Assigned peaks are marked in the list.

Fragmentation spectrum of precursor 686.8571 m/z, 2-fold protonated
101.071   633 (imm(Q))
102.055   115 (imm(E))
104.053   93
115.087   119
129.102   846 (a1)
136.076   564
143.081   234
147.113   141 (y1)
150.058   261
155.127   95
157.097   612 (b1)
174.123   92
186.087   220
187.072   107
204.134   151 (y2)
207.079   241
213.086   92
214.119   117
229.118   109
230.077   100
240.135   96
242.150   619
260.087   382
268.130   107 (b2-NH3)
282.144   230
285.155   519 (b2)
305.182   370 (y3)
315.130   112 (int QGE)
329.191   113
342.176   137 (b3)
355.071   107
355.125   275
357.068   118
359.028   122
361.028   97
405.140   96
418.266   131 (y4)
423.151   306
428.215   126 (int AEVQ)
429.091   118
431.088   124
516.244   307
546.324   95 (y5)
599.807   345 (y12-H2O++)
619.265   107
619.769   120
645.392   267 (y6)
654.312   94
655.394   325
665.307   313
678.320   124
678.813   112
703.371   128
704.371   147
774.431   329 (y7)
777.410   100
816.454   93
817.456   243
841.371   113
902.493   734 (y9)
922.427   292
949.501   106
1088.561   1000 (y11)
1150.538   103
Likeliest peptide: [Carbamyl]-LQGEGAEVQLTGK
Confidence: high
Modified residues: carbamylation on the N-terminus | Molecular formula: C57H97N17O22 | Precursor error: +0.2 ppm | Intensity explained: 46% | Precursor neutral mass: 1371.700 Da | Order not shown by the fragments: G5-A6

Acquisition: Material from Homo sapiens was analysed. Sample conditions: material: cells; strain: 143B.TK- and its rho0 derivative (mixed); method: SILAC labelling, Q Exactive; silac mix: rho0 cells versus parental 143B.TK- cells. The proteins were cleaved with trypsin. MS2 fragmentation method: HCD.